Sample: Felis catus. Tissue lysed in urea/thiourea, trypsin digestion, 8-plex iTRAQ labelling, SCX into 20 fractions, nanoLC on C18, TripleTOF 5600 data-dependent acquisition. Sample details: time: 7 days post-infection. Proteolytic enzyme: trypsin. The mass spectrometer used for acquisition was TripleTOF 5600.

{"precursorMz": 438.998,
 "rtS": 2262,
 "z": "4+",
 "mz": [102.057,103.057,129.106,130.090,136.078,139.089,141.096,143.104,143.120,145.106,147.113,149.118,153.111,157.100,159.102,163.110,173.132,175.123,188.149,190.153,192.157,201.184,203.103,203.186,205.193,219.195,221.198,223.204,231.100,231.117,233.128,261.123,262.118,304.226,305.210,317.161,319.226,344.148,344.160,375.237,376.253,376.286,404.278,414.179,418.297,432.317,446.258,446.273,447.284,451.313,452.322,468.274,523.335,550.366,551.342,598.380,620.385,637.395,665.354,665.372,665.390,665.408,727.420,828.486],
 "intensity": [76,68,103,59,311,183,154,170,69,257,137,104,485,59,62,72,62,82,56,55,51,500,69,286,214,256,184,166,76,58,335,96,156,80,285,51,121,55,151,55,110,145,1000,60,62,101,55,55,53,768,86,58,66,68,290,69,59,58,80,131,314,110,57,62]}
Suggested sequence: [iTRAQ8plex]-VFNPYTEFK[iTRAQ8plex], 0.99
Mods: an iTRAQ 8-plex tag on the N-terminus and an iTRAQ 8-plex tag on K9
Monoisotopic mass: 1751.9708 Da
Cleavages seen: 6 of 8
Protein: EF-hand domain-containing protein (EFHD2, A0ABI8AK86)
Organism: Felis catus
Measured neutral mass: 1751.963 Da
Fragment ions:
intact tag	305.210
a1	376.286
b1	404.278
y1	451.313
b2	551.342
y2	598.380
a3	637.395
b3	665.390
y3	727.420